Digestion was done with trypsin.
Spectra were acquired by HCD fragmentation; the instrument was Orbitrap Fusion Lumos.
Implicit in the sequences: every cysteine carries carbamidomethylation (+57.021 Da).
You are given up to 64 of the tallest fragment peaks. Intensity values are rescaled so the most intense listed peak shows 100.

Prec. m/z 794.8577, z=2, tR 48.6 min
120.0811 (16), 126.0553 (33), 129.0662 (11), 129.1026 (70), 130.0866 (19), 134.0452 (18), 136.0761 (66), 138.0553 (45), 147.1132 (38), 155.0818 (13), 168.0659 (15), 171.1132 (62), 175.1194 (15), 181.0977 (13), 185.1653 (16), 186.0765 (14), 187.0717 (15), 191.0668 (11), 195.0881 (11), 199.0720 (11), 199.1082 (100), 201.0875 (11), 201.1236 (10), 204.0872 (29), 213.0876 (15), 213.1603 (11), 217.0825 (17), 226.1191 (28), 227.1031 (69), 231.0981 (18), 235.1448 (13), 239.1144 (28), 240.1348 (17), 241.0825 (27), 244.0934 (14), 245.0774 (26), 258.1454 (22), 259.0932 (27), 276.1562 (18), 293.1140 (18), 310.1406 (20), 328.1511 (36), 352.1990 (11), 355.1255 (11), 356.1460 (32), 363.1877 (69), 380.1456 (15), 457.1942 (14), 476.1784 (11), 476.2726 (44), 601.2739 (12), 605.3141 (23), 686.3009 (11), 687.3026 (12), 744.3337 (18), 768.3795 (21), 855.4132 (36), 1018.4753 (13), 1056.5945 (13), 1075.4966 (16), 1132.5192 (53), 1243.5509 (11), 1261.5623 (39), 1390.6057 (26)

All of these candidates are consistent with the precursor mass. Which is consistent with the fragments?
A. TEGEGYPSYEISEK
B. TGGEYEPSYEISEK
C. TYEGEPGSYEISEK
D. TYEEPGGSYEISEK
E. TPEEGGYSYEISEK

Answer: E
Matched b and y ions stand at 9 for A, 9 for B, 8 for C, 8 for D and 16 for E.

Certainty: near certain
Labelled peaks: 147.1132 y1 +K | 276.1562 y2 +E | 363.1877 y3 +S | 476.2726 y4 +I | 605.3141 y5 +E | 768.3795 y6 +Y | 855.4132 y7 +S | 1018.4753 y8 +Y | 1075.4966 y9 +G | 1132.5192 y10 +G | 1261.5623 y11 +E | 1390.6057 y12 +E | 744.3337 y13²⁺ +P | 199.1082 b2 +TP | 328.1511 b3 +E | 457.1942 b4 +E | 129.1026 y1-H2O | 130.0866 y1-NH3 | 258.1454 y2-H2O | 1243.5509 y11-H2O | 181.0977 b2-H2O | 310.1406 b3-H2O | 171.1132 a2 | 187.0717 internal EG | 199.0720 internal SE-H2O | 201.1236 internal IS | 217.0825 internal SE | 227.1031 internal PE | 231.0981 internal EE-CO | 241.0825 internal EE-H2O | 244.0934 internal EGG | 259.0932 internal EE | 293.1140 internal YE | 356.1460 internal PEE | 380.1456 internal SYE | 136.0761 imm Y